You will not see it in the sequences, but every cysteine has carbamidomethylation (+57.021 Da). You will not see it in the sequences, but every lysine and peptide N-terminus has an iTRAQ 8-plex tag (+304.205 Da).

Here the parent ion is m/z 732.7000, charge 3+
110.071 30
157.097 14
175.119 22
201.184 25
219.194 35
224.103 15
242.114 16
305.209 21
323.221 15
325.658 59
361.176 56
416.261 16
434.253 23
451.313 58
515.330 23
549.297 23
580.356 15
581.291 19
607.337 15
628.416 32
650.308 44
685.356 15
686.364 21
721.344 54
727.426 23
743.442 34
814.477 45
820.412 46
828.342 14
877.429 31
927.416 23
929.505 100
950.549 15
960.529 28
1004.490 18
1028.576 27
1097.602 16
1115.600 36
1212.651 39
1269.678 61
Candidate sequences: {"EM[Dioxidation]CAVGPSVDADLVQLR": "90%"}
Mods: dioxidation on M2; Calculated monoisotopic mass: 2195.0869 Da; Mass error: -4.0 ppm; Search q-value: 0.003; Protein: Serine hydroxymethyltransferase (PTTT1_LOCUS3759, A0A8J9SY72); Location: 323-339; Measured neutral mass: 2195.078 Da
Peaks accounted for: 175.12 y1 +R | 416.26 y3 +QL | 515.33 y4 +V | 628.42 y5 +L | 743.44 y6 +D | 814.48 y7 +A | 929.51 y8 +D | 1028.58 y9 +V | 1115.60 y10 +S | 1212.65 y11 +P | 1269.68 y12 +G | 434.25 b1 +E | 828.34 b4 +M[Dioxidation]CA | 927.42 b5 +V | 1097.60 y10-H2O | 549.30 y10-H2O 2+ | 157.10 internal VG | 224.10 internal GPS-H2O | 242.11 internal GPS

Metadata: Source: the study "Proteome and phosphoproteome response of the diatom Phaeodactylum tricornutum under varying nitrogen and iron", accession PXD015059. The sample under study is from Phaeodactylum tricornutum. Sample details: material: cells. The proteins had been digested by trypsin. Acquisition was done on LTQ Orbitrap Velos.